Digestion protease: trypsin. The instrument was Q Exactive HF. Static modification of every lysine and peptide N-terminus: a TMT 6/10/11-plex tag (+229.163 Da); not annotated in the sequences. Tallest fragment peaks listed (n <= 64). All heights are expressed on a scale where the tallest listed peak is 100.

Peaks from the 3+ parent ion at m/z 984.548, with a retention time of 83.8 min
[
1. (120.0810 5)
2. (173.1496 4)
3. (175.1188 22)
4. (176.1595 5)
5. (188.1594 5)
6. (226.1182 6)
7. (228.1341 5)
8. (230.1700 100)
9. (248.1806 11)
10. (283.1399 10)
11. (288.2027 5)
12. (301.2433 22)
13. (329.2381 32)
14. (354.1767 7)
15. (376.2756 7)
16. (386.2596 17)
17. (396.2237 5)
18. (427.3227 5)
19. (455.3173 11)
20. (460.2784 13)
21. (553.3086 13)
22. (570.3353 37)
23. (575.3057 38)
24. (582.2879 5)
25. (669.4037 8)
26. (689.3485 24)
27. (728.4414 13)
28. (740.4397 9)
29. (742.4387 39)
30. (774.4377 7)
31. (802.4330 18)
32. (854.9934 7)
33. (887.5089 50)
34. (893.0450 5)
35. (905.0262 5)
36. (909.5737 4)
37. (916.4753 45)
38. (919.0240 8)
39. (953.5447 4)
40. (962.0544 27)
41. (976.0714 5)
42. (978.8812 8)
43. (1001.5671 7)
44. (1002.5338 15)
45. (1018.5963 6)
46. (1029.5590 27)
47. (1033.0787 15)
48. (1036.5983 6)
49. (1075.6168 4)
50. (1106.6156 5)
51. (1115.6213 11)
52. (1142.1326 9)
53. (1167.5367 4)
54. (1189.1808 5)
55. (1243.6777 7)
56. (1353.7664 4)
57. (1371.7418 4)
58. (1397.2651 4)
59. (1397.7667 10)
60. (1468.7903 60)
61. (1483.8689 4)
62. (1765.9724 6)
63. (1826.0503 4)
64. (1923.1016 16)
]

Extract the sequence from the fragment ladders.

The precursor has m/z 984.548 and charge 3+, which gives a neutral mass of 2950.622 Da.

y ladder from the C-terminus, baseline water + proton = 19.018:
y1 175.1188: +156.1010 = R
y2 288.2027: +113.0839 = L/I
y? 570.3353: +282.1326 = an unassigned stretch
y? 669.4037: +99.0684 = V
y? 740.4397: +71.0360 = A
y? 887.5089: +147.0692 = F
y? 1002.5338: +115.0249 = D
y? 1115.6213: +113.0875 = L/I
y? 1243.6777: +128.0564 = Q
y? 1371.7418: +128.0641 = Q
y? 1468.7903: +97.0485 = P
y? 1826.0503: +357.2600 = K(+229.16)
y? 1923.1016: +97.0513 = P
From the last y ion to the intact peptide (MH+): 1028.53 = an unassigned stretch

b series, N-terminal end first, starting from the mass of a proton (1.007):
b1 329.2381: +328.2308 = V with the terminal +229.16
b2 460.2784: +131.0403 = M
b3 575.3057: +115.0273 = D
b4 689.3485: +114.0428 = N
b5 802.4330: +113.0845 = L/I
b6 916.4753: +114.0423 = N
b7 1029.5590: +113.0837 = L/I
b9 1483.8689: +454.3099 = a gap that fits K(+229.16) + P (order open)

The steps fix VMDNLNLPKPQQLDFAV<282.1326>LR, where a mass stands for residues that they leave open. Read L as L or I.

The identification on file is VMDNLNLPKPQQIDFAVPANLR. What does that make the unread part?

- PAN: calculated 282.133, observed 282.1326
Its calculated mass is 2950.647 Da, and the precursor gives 2950.622.

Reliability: high, 99%
Peak annotations: 175.1188 = y1, 288.2027 = y2, 570.3353 = y5, 669.4037 = y6, 740.4397 = y7, 887.5089 = y8, 1002.5338 = y9, 1115.6213 = y10, 1243.6777 = y11, 1371.7418 = y12, 1468.7903 = y13, 1826.0503 = y14, 1923.1016 = y15, 962.0544 = y15^2+, 1018.5963 = y16^2+, 1075.6168 = y17^2+, 1189.1808 = y19^2+, 329.2381 = b1, 460.2784 = b2, 575.3057 = b3, 689.3485 = b4, 802.4330 = b5, 916.4753 = b6, 1029.5590 = b7, 1483.8689 = b9, 742.4387 = b9^2+, 854.9934 = b11^2+, 919.0240 = b12^2+, 1033.0787 = b14^2+, 1106.6156 = b15^2+, 1142.1326 = b16^2+, 553.3086 = y5-17, 953.5447 = y15-17^2+, 301.2433 = a1, 774.4377 = a5, 1001.5671 = a7, 978.8812 = precursor-17^3+, 226.1182 = PQ internal, 228.1341 = NL internal, 283.1399 = PAN internal, 354.1767 = PQQ internal, 396.2237 = PANL internal, 427.3227 = PK-28 internal, 455.3173 = PK internal, 582.2879 = PQQID internal, 120.0810 = Imm-F, 230.1700 = intact tag